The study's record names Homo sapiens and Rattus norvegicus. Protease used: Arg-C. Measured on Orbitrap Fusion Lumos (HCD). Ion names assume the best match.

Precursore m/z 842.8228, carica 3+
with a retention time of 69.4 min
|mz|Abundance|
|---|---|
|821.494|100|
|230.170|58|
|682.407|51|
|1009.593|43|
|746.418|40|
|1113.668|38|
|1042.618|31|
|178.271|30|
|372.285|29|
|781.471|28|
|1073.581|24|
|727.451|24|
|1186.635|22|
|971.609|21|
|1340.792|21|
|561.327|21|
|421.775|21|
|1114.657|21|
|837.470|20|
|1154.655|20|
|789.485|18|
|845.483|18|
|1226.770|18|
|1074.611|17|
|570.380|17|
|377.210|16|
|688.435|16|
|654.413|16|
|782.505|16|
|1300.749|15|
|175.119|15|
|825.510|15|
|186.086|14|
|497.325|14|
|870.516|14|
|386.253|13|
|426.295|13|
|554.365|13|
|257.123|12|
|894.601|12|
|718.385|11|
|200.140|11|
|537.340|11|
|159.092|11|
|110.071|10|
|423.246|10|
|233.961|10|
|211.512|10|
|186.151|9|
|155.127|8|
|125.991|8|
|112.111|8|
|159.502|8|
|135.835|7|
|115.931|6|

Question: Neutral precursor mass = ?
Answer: Result 2525.447 Da; calc: (m/z − 1.00728) × 3.

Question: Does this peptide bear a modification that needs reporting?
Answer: Yes, record a TMT 6/10/11-plex tag on the N-terminus, oxidation on M1 and a TMT 6/10/11-plex tag on K16.

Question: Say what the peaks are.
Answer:
y1 +R	175.119
y5++	421.775
y7 +AE	1042.618
y8 +A	1113.668
y9 +L	1226.770
y10 +N	1340.792
y11++ +I	727.451
b1 +(tmt)-M(ox)	377.210
b3 +IA	561.327
b5 +GQ	746.418
b6 +V	845.483
b8 +LD	1073.581
y5-NH3	825.510
b2-CH4SO	426.295
b8-CH4SO	1009.593
parent-CH4SO+++	821.494
internal AGQ	257.123
whole tag	230.170

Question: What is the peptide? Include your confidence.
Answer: (tmt)-M(ox)IAGQVLDINLAAEPK(tmt)VNR
How sure: confident, 99%

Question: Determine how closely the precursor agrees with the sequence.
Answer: By calculation the m/z is 842.8208, which means an error of +2.4 ppm.

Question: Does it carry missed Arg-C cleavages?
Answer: It has none.

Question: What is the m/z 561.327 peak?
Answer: It is b3 at m/z 561.327: the first 3 residues (MIA), charge 1+.